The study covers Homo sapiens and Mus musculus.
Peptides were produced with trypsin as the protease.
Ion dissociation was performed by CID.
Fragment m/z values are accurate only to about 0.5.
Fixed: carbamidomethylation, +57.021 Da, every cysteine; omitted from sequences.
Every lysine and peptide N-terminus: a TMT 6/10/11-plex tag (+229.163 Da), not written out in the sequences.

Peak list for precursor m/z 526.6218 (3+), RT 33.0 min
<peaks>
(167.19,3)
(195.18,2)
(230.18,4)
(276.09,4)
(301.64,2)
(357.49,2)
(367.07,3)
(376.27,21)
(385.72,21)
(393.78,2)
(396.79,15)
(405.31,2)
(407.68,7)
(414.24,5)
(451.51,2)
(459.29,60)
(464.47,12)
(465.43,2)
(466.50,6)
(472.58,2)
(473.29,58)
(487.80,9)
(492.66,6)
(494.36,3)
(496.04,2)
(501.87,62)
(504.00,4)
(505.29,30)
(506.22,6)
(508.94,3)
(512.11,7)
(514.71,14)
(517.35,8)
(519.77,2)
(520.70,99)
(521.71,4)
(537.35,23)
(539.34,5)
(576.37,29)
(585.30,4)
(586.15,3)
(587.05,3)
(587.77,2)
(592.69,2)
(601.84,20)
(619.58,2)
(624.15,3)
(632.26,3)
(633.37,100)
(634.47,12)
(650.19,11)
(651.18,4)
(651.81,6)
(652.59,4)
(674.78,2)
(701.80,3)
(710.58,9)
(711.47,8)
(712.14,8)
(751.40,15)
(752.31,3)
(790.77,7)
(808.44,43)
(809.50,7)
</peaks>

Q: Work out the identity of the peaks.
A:
- y1, 376.27
- y2, 505.29
- y3, 576.37
- y4, 633.37
- y5++, 385.72
- y6++, 414.24
- b4, 751.40
- b5, 808.44
- b6++, 473.29
- b7++, 501.87
- b9++, 601.84
- b6-H2O++ or y7++, 464.47
- b2 or b8++, 537.35
- parent-H2O+++, 520.70
- y2 isotope, 506.22
- y4 isotope, 634.47
- b4 isotope, 752.31
- b5 isotope, 809.50

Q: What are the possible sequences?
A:
1. CFLTGHGAEK, near certain, 99%

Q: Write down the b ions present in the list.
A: b4, b5, b6, b7 and b9.